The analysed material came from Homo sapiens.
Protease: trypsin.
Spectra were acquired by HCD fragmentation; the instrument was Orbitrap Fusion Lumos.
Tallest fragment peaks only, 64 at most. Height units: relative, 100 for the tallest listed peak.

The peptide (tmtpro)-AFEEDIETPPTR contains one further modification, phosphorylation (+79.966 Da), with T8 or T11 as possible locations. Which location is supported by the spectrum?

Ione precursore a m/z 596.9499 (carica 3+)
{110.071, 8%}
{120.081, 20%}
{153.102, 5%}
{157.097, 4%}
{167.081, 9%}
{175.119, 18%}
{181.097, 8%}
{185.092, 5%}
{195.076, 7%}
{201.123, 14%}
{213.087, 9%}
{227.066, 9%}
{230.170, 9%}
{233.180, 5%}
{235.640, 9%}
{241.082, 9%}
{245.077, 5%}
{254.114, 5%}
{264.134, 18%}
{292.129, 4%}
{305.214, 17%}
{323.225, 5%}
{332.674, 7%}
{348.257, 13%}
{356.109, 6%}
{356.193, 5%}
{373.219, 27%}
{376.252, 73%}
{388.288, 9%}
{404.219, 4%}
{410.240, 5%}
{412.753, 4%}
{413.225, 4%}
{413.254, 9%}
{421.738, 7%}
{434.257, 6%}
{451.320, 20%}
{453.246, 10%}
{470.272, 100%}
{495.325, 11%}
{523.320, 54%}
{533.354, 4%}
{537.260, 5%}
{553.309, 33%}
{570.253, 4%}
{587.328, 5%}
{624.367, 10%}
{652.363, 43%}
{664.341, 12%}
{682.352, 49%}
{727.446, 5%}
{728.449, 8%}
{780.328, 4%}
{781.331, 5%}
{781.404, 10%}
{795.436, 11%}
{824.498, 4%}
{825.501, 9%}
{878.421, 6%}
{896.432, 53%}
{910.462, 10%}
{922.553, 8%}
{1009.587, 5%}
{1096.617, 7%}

Agreement with y4^2 at 235.640, y3 at 373.219 and y4 at 470.272 is found for T8 but not for T11. Modification site T8, peptide (tmtpro)-AFEEDIET(ph)PPTR.

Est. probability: 99%
What each peak is: 120.081 is imm F, 175.119 is y1, 227.066 is int(ED-H2O), 235.640 is y4^2, 245.077 is int(ED), 305.214 is tag ion, 348.257 is a1, 356.193 is y3-NH3, 373.219 is y3, 376.252 is b1, 453.246 is y4-NH3, 470.272 is y4, 495.325 is a2, 523.320 is b2, 553.309 is y5-H3PO4, 624.367 is a3, 652.363 is b3, 682.352 is y6-H3PO4, 780.328 is y6, 781.404 is b4, 795.436 is y7-H3PO4, 878.421 is b5-H2O, 896.432 is b5, 910.462 is y8-H3PO4